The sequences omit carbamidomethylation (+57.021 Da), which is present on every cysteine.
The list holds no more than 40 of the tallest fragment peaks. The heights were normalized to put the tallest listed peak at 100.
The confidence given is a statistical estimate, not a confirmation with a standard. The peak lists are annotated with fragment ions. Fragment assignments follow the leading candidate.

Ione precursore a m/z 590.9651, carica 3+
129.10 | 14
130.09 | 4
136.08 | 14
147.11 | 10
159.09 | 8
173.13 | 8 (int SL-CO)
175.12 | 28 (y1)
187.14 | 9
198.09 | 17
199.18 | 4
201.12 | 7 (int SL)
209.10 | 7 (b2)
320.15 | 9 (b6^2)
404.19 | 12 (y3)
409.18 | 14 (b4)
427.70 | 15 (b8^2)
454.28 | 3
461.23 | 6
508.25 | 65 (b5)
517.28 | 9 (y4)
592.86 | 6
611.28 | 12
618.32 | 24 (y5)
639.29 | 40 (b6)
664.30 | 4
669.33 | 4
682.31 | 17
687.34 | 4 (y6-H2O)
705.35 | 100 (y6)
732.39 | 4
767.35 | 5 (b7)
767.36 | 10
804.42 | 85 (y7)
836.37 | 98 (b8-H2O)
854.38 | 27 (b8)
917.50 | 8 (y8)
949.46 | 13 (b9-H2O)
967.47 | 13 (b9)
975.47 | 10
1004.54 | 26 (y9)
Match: HAAEVMQSLVSTLNDR
Reliability: very strong
Other possibilities: -
Formula: C73H123N23O26S
Precursor error: +0.2 ppm
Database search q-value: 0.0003
Protein: Endophilin-A (NEMVEDRAFT_v1g194841, A7SYP4)
Protein positions: 228-243
Taxon: Nematostella vectensis
Neutral mass: 1769.873 Da

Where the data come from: The sample material stems from Nematostella vectensis. The protein sample was treated with trypsin for digestion. Acquired on Q Exactive. These are deconvoluted peaks, so an ion of higher charge, the precursor included, can appear at its 1+ m/z.